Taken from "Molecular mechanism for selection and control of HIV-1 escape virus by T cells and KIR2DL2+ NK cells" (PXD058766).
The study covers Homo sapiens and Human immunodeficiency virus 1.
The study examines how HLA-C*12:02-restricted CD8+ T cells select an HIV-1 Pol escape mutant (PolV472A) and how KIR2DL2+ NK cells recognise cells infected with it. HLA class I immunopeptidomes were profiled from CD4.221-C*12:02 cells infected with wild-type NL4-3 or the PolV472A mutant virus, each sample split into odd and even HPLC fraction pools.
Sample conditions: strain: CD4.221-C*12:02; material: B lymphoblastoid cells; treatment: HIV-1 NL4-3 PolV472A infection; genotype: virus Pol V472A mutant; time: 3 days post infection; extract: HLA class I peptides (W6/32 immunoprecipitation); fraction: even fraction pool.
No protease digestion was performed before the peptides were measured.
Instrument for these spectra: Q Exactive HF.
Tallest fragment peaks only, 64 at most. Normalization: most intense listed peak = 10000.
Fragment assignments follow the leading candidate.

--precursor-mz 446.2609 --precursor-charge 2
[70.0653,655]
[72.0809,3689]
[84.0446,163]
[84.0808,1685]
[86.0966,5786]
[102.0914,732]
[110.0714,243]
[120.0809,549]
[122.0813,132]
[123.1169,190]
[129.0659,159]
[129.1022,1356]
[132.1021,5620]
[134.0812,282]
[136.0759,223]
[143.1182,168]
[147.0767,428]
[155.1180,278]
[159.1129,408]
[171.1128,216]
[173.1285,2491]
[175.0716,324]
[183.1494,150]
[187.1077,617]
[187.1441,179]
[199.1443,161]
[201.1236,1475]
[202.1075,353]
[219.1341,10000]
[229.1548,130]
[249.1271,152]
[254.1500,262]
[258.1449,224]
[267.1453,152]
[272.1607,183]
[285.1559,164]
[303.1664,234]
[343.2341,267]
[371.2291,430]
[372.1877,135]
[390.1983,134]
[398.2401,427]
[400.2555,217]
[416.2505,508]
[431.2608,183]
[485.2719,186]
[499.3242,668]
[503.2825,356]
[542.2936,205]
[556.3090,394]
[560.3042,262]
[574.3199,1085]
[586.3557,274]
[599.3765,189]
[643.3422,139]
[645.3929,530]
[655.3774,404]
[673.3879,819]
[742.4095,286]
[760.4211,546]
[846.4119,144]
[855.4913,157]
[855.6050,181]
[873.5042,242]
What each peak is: 132.1021 y1 +L | 219.1341 y2 +S | 175.0716 b2 +SS | 303.1664 b3 +K | 416.2505 b4 +L | 503.2825 b5 +S | 574.3199 b6 +A | 673.3879 b7 +V | 760.4211 b8 +S | 201.1236 y2-H2O | 371.2291 y4-H2O | 285.1559 b3-H2O | 398.2401 b4-H2O | 485.2719 b5-H2O | 556.3090 b6-H2O | 655.3774 b7-H2O | 742.4095 b8-H2O | 147.0767 a2 | 645.3929 a7 | 143.1182 internal AV-CO | 159.1129 internal VS-CO | 171.1128 internal AV | 187.1077 internal VS | 254.1500 internal LSA-H2O | 258.1449 internal SAV | 272.1607 internal LSA | 400.2555 internal KLSA | 72.0809 imm(V) | 84.0808 imm(K-NH3) | 86.0966 imm(L/I)
Candidate sequences:
1) SSKLSAVSL - 99%
Calculated mass: 890.5073 Da
Explained intensity: 76%
Backbone bonds with an ion: 7 of 8
Source protein: Sorting nexin-17 (SNX17, Q15036)
Location: 433-441
Taxon: Homo sapiens
Precursor neutral mass: 890.507 Da
Residues whose order the peaks leave open: none